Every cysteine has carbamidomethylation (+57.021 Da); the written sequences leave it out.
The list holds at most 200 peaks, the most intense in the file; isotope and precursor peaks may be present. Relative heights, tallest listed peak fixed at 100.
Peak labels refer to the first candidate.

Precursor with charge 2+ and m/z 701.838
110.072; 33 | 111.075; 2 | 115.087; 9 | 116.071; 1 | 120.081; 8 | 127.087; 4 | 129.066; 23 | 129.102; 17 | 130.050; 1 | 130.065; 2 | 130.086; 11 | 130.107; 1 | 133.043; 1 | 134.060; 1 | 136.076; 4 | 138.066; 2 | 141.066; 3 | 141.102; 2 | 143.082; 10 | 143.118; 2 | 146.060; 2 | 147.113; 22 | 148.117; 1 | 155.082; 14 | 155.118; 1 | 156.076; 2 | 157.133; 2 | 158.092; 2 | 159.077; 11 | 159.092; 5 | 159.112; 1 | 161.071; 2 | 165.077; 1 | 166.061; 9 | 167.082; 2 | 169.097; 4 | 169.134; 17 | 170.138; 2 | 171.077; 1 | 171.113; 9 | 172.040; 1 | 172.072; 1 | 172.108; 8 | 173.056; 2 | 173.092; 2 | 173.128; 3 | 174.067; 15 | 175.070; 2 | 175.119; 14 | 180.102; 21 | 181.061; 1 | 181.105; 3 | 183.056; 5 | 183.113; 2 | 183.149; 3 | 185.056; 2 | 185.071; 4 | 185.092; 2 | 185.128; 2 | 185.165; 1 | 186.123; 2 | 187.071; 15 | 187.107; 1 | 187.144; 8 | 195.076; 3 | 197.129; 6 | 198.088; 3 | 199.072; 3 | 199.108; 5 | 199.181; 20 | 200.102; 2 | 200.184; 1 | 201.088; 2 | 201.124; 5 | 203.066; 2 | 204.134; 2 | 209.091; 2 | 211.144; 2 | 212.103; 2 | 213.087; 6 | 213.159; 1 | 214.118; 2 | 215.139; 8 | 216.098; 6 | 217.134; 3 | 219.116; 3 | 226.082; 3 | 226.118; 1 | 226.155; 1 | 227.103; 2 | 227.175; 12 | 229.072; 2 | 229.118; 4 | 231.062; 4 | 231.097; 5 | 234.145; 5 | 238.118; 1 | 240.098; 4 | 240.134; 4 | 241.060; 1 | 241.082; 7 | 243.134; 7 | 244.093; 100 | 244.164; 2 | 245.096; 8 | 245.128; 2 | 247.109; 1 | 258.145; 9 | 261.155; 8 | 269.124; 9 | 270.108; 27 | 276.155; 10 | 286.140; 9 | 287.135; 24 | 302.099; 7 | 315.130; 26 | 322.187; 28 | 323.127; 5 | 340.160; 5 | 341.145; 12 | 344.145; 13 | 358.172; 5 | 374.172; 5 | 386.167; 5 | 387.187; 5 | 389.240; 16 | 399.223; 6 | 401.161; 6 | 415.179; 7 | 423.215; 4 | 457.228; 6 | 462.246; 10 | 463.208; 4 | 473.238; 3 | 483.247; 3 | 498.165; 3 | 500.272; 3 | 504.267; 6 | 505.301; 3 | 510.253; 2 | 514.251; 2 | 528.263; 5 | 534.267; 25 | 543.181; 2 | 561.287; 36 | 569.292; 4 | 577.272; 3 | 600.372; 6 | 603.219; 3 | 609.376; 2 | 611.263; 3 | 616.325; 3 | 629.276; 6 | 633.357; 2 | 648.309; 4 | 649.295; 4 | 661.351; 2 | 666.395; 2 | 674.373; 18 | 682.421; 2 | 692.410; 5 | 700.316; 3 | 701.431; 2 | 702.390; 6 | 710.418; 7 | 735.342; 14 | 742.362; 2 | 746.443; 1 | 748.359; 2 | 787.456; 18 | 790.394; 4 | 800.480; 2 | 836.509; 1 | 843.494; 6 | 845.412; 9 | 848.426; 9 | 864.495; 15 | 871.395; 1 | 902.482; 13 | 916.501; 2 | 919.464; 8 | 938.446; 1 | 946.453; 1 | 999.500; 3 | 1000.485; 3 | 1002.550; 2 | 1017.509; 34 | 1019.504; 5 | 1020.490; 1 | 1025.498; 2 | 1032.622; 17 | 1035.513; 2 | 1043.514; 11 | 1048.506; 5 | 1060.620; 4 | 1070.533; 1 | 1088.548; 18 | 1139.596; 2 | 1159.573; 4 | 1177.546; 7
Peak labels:
y1 +K: 147.113
y2 +E: 276.155
y3 +L: 389.240
y4 +D: 504.267
y5 +G: 561.287
y6 +L: 674.373
y7 +L: 787.456
y8 +D: 902.482
y9 +N(deam): 1017.509
y10 +A: 1088.548
b2 +AG: 129.066
b3 +D: 244.093
b4 +A: 315.130
b5 +A: 386.167
y1-H2O: 129.102
y1-NH3: 130.086
y2-H2O: 258.145
y9-H2O: 999.500
y9-NH3: 1000.485
y10-H2O: 1070.533
b3-H2O: 226.082
a3: 216.098
a4: 287.135
a5: 358.172
internal-LGD: 286.140
internal-AN(deam)D: 302.099
internal-N(deam)DL: 344.145
internal-DLLG: 399.223
internal-AN(deam)DL: 415.179
internal-N(deam)DLL: 457.228
y1 M+1: 148.117
b3 M+1: 245.096
Call: AGDAAN(deam)DLLGDLEK
How sure: very strong, 99%
Molecular formula: C58H95N15O25
Monoisotopic mass: 1401.6624 Da
Order taken from the database: A1-G2

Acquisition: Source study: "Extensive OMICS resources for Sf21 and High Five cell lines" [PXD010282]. Organisms in this study: Spodoptera frugiperda and Trichoplusia ni. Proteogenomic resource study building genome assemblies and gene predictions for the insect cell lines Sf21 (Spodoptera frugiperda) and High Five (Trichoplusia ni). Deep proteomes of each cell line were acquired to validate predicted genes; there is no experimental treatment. Recorded for this sample: strain: Sf21; material: cells; extract: tryptic peptides, high pH reversed-phase prefractionated; method: MaxQuant Andromeda peak list, HCD FTMS. The digest was prepared with trypsin. Fragment peaks have been charge-reduced to 1+ wherever their charge could be determined.